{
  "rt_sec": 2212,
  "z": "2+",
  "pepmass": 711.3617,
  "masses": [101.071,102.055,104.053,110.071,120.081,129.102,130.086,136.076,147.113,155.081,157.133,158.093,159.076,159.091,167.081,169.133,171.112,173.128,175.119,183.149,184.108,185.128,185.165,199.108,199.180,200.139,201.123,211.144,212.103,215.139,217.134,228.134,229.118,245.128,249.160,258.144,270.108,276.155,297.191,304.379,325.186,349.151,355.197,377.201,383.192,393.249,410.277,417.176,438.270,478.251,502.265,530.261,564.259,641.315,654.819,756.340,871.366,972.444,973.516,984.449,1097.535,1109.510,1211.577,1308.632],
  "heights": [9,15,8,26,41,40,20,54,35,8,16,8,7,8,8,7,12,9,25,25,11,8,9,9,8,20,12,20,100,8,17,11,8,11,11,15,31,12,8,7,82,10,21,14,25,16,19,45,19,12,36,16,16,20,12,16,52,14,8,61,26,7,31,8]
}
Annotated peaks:
147.113 y1
276.155 y2
377.201 y3
478.251 y4
641.315 y5
756.340 y6
871.366 y7
984.449 y8
1097.535 y9
1211.577 y10
1308.632 y11
654.819 y11^2
211.144 b2
325.186 b3
438.270 b4
129.102 y1-H2O
130.086 y1-NH3
258.144 y2-H2O
183.149 a2
297.191 a3
410.277 a4
184.108 int. PN-CO
200.139 int. NI-CO
201.123 int. ID-CO
212.103 int. PN
228.134 int. NI
229.118 int. ID
102.055 imm E
136.076 imm Y
Best match: IPNIIDDYTTEK - very strong, 99%
Modified residues: none; Calculated mass: 1420.7086 Da; Error: +0.2 ppm; Share of listed intensity explained: 60%; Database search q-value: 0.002; Protein match: ABC1 atypical kinase-like domain-containing protein (PCOR1329_LOCUS18099, A0ABN9R6Q2)

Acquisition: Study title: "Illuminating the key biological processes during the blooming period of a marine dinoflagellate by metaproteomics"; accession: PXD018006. The specimen is from Prorocentrum donghaiense. Recorded for this sample: material: cells (field phytoplankton); setting: coastal sea, dinoflagellate bloom area; extract: tryptic peptides, high-pH reversed-phase fraction. Enzymatic digestion was performed using trypsin. Data were collected with HCD fragmentation on Q Exactive HF.